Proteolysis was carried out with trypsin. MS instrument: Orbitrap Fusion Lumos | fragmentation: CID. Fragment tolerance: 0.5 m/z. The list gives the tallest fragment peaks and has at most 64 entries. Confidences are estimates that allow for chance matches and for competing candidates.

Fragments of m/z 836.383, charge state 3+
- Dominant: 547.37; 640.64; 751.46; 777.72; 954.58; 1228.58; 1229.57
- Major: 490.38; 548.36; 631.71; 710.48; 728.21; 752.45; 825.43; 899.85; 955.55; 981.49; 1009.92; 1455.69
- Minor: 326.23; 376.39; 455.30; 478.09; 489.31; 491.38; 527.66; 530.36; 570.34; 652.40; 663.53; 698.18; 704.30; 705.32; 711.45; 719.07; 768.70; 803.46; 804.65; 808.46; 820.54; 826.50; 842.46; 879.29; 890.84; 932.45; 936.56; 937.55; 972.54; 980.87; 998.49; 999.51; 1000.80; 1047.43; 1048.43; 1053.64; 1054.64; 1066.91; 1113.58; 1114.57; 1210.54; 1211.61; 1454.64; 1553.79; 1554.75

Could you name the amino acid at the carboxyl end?
Lysine, i.e. K.

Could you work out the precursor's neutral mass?
2506.127 Da. Working: subtract the proton mass 1.00728 from the m/z, then multiply by 3.

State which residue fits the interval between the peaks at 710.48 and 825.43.
For a gap of 114.95, the match is aspartate (D), with residue mass 115.03.

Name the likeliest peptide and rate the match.
(+229.16)-SGDYVSC(+57.02)DDPEVEDYGNK(+229.16)
Estimated probability: 99%

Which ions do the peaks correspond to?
{"376.39": "y1", "478.09": "y6^2", "489.31": "b3", "490.38": "y2", "491.38": "y2 13C", "530.36": "y3-NH3", "547.37": "y3", "548.36": "y3 13C", "640.64": "y9^2", "652.40": "b4", "663.53": "b10^2", "698.18": "y10^2", "710.48": "y4", "711.45": "y4 13C", "719.07": "b11-H2O^2", "728.21": "b11^2", "751.46": "b5", "752.45": "b5 13C", "777.72": "b12^2", "808.46": "y5-NH3", "820.54": "b6-H2O", "825.43": "y5", "826.50": "y5 13C", "879.29": "y13^2", "899.85": "b14^2", "936.56": "y6-H2O", "937.55": "y6-NH3", "954.58": "y6", "955.55": "y6 13C", "980.87": "b15^2", "998.49": "b7", "999.51": "b7 13C", "1053.64": "y7", "1113.58": "b8", "1114.57": "b8 13C", "1210.54": "b9-H2O", "1211.61": "b9-H2O 13C", "1228.58": "b9", "1454.64": "b11", "1553.79": "b12"}

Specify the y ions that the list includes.
y1, y2, y3, y4, y5, y6, y7, y9, y10 and y13.